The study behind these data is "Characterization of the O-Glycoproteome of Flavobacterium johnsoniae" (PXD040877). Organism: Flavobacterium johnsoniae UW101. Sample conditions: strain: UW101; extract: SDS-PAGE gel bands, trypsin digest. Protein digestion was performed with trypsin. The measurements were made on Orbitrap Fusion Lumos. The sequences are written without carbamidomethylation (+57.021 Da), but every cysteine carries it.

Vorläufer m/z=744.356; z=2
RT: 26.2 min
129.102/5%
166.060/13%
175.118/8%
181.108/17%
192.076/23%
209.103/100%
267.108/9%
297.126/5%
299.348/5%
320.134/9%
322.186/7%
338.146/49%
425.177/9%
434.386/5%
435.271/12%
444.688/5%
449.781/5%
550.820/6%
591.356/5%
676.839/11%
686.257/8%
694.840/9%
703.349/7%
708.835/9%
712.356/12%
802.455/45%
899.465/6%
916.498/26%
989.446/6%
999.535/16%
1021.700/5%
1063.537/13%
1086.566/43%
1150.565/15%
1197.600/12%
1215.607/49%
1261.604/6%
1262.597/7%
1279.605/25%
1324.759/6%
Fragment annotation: 175.118 y1 | 322.186 y2 | 435.271 y3 | 591.356 y5 | 802.455 y7 | 916.498 y8 | 1063.537 y9 | 1150.565 y10 | 1279.605 y11 | 708.835 y12²⁺ | 209.103 b2 | 338.146 b3 | 425.177 b4 | 686.257 b6 | 899.465 y8-NH3 | 999.535 y9-CH4SO | 1086.566 y10-CH4SO | 1215.607 y11-CH4SO | 1261.604 y11-H2O | 676.839 y12-CH4SO²⁺ | 320.134 b3-H2O | 989.446 b10-CH4SO | 181.108 a2 | 712.356 prec-CH4SO²⁺ | 267.108 HE internal | 1262.597 y11-H2O iso1
Proposed peptide: AHESM[Oxidation]NPNGVIFR
Estimated confidence: confident
Other contenders: none
Elemental formula: C63H98N20O20S
Share of listed intensity explained: 83%
Backbone bonds with an ion: 10 of 12
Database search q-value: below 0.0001
Organism: Flavobacterium johnsoniae
Observed mass: 1486.697 Da
Order taken from the database: P7-N8, G9-V10